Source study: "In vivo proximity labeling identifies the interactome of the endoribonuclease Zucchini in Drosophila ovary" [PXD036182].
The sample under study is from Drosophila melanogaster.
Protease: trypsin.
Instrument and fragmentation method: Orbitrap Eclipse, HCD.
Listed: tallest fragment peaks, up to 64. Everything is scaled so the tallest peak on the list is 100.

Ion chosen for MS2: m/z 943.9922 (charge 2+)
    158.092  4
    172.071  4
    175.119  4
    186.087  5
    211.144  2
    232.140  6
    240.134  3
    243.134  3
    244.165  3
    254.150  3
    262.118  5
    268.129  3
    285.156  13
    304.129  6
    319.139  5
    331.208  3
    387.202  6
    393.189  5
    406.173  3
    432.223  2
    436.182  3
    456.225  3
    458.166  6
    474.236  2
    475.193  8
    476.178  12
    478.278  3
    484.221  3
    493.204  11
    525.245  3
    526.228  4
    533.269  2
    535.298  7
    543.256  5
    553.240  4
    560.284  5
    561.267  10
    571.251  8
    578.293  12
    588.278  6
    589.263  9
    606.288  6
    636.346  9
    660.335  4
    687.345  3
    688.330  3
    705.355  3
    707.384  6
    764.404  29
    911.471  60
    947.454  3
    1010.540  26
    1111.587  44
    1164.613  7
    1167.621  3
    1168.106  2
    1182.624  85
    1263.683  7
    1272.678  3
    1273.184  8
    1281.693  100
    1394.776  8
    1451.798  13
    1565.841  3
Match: SSFNGIVATVFGATGFVGR - 99%
Calculated monoisotopic mass: 1885.9686 Da | Error: +0.6 ppm | Matched intensity: 83% | Bonds covered: 16 of 18 | Measured neutral mass: 1885.970 Da | Stretches of unproven order: S1-F3
Peak assignments:
mz,ion
175.119,y1
232.140,y2
331.208,y3
478.278,y4
535.298,y5
636.346,y6
707.384,y7
764.404,y8
911.471,y9
1010.540,y10
1111.587,y11
1182.624,y12
1281.693,y13
1394.776,y14
1451.798,y15
1565.841,y16
436.182,b4
493.204,b5
606.288,b6
705.355,b7
158.092,y1-NH3
1164.613,y12-H2O
1263.683,y13-H2O
304.129,b3-H2O
475.193,b5-H2O
476.178,b5-NH3
588.278,b6-H2O
589.263,b6-NH3
687.345,b7-H2O
688.330,b7-NH3
578.293,a6
172.071,int. NG
262.118,int. FN
285.156,int. NGI
319.139,int. FNG
406.173,int. SFNG
432.223,int. FNGI